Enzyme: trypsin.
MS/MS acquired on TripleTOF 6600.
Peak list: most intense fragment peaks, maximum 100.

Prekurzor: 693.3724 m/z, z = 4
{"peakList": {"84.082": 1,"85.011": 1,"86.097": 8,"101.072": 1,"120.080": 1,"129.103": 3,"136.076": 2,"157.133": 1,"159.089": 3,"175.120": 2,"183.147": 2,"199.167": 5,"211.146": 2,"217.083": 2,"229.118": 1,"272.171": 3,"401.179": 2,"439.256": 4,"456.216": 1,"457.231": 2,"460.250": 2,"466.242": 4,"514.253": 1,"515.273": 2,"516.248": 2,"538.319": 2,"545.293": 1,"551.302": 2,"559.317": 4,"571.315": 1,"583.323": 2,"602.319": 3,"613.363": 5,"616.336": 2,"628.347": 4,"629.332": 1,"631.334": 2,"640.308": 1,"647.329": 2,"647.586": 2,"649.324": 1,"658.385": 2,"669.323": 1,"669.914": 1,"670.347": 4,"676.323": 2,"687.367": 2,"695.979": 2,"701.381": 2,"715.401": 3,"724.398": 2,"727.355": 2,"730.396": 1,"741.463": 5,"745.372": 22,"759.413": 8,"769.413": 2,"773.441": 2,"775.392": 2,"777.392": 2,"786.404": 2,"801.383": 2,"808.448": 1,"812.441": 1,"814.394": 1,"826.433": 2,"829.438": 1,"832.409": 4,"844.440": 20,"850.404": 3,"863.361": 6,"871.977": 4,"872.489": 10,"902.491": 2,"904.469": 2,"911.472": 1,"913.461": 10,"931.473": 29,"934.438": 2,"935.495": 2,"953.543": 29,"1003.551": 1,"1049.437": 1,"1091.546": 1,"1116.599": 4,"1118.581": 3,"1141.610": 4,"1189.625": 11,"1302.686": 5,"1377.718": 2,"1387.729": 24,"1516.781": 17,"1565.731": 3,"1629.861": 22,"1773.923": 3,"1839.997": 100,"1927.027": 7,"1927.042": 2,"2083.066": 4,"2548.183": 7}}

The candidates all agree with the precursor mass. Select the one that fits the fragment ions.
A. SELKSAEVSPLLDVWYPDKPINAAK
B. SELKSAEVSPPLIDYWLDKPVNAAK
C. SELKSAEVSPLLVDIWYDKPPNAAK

Answer: A

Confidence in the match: secure, 99%
Explained peaks:
84.082 Imm-K-NH3
86.097 Imm-L/I
129.103 y1-H2O
136.076 Imm-Y
159.089 Imm-W
211.146 int. PL
217.083 b2
229.118 int. EV
401.179 int. DVW
439.256 int. PLLD
457.231 b9-H2O++
466.242 b9++
545.293 b5
613.363 y6
616.336 b6
701.381 y12++
727.355 b7-H2O
741.463 y7
745.372 b7
826.433 b8-H2O
844.440 b8
871.977 y15++
913.461 b9-H2O
931.473 b9
953.543 y9
1116.599 y10
1141.610 b11
1302.686 y11
1516.781 y13
1629.861 y14
1839.997 y16
1927.027 y17